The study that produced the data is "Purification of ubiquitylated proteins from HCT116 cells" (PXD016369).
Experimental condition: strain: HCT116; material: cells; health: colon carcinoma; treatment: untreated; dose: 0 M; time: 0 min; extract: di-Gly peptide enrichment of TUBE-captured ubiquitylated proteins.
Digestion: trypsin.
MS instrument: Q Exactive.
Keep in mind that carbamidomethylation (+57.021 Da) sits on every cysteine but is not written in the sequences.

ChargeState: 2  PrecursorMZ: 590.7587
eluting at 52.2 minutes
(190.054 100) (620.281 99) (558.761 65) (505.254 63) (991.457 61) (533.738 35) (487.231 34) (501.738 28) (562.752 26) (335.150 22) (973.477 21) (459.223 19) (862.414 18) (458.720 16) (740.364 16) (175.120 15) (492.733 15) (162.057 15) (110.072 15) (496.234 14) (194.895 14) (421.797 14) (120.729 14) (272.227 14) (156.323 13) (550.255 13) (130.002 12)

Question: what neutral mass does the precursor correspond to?
Applying (m/z − 1.00728) × 2 yields 1179.503 Da.

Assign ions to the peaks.
y1 175.120
y2 335.150
y4 505.254
y5 620.281
y6 862.414
y7 991.457
y7++ 496.234
b1 190.054
y7-H2O++ 487.231
a1 162.057
prec-CH4SO++ 558.761

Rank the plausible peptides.
(+42.01)-M(+15.99)EK(+114.04)DGLCR (99%)

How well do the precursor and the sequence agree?
Calculated m/z: 590.7579; error: +1.4 ppm.

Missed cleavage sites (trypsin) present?
Zero.